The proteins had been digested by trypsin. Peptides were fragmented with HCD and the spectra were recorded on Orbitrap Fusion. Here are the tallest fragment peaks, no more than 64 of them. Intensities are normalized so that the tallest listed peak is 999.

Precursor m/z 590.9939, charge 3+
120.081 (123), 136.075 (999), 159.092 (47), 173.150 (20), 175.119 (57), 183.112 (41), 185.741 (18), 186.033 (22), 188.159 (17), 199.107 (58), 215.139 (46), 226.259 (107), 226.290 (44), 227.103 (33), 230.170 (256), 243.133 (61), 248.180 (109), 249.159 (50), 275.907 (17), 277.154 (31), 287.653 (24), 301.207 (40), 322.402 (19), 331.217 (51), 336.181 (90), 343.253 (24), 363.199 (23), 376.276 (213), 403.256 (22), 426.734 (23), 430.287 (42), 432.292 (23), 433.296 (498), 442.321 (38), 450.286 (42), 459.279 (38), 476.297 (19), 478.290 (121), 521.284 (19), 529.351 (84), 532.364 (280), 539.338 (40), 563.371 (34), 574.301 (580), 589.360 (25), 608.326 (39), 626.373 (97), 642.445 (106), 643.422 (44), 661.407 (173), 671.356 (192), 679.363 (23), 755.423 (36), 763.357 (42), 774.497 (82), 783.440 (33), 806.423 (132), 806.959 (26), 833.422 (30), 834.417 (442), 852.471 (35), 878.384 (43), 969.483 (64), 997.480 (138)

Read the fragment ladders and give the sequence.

Precursor record: m/z 590.9939 | charge 3+ | neutral mass 1769.960 Da.

y series, read from the C-terminus, starting from water plus a proton (19.018):
y1 376.276: +357.258 = K(+229.16)
y2 433.296: +57.020 = G
y3 532.364: +99.068 = V
y4 661.407: +129.043 = E
y5 774.497: +113.090 = L/I
Interval from the last y ion to the full peptide (MH+): 996.47 = a gap (residues unknown)

b ions, from the N-terminus, starting at a proton (1.007):
b1 301.207: +300.200 = A with the terminal +229.16
b3 459.279: +158.072 = tentatively A + S, or G + T, order unknown
b4 574.301: +115.022 = D
b5 671.356: +97.055 = P
b6 834.417: +163.061 = Y
b7 997.480: +163.063 = Y

So far the sequence reads [TMT6plex]-A{158.072}DPYYLEVGK[TMT6plex], with masses in place of the unread parts. L is written for L/I.

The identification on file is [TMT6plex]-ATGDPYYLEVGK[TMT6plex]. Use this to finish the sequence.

158.072 Da is TG, whose residues add up to 158.069.
Whole peptide: calculated 1769.961 Da, measured 1769.960.

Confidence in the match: 0.99
Labelled peaks: 376.28 [y1], 433.30 [y2], 532.36 [y3], 661.41 [y4], 774.50 [y5], 301.21 [b1], 459.28 [b3], 574.30 [b4], 671.36 [b5], 834.42 [b6], 997.48 [b7], 806.42 [a6], 969.48 [a7], 215.14 [int. LE-CO], 243.13 [int. LE], 249.16 [int. YL-CO], 277.15 [int. YL], 136.08 [Imm-Y], 230.17 [intact tag]